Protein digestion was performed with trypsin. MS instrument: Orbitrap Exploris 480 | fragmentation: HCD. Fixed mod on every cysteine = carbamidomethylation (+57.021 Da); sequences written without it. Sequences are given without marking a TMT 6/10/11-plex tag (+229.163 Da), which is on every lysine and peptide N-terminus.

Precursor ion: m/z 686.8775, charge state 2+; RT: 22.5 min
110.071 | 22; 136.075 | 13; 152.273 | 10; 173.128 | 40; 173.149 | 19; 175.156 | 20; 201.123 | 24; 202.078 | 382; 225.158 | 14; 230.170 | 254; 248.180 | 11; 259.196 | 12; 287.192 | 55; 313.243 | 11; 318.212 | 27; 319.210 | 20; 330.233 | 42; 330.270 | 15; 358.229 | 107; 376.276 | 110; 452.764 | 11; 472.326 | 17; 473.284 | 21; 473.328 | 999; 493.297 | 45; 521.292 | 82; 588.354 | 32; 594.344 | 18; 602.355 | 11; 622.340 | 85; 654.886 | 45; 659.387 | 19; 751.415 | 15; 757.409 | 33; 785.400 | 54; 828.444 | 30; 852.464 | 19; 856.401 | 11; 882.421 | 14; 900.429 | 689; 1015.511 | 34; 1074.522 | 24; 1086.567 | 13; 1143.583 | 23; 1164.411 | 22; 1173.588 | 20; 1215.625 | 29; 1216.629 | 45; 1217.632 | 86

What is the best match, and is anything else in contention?
GAYTYDPK
Match probability: 0.99

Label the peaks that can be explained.
376.276,y1
473.328,y2
588.354,y3
751.415,y4
852.464,y5
1086.567,y7
287.192,b1
358.229,b2
521.292,b3
622.340,b4
785.400,b5
900.429,b6
882.421,b6-H2O
259.196,a1
330.233,a2
493.297,a3
594.344,a4
757.409,a5
136.075,Imm-Y
230.170,cleaved tag